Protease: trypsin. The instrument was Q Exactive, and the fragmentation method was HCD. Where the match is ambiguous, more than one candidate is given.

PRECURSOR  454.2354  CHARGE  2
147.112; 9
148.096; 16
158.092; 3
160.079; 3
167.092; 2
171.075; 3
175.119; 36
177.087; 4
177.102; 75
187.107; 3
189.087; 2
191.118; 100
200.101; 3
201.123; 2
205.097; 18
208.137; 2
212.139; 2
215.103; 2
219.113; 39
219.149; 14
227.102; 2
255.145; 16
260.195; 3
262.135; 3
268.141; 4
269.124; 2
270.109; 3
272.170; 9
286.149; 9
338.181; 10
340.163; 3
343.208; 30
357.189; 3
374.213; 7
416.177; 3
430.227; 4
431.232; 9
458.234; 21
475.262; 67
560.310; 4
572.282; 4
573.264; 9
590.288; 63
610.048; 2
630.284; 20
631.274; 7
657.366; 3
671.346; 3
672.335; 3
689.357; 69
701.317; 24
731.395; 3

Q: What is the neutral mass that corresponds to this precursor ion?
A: In daltons, 906.456, from (m/z − 1.00728) × 2.

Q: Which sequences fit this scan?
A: AFVDTAQR (prob. 99%)

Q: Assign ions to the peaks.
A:
mz,ion
158.092,y1-NH3
175.119,y1
187.107,internal-VD-CO
191.118,a2
200.101,internal-AQ
215.103,internal-VD
219.113,b2
286.149,y2-NH3
357.189,y3-NH3
374.213,y3
416.177,internal-DTAQ
458.234,y4-NH3
475.262,y4
572.282,y5-H2O
573.264,y5-NH3
590.288,y5
671.346,y6-H2O
672.335,y6-NH3
689.357,y6

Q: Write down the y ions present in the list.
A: y1, y3, y4, y5 and y6.

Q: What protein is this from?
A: Bleomycin hydrolase (BLMH, Q13867), residues 117 to 124.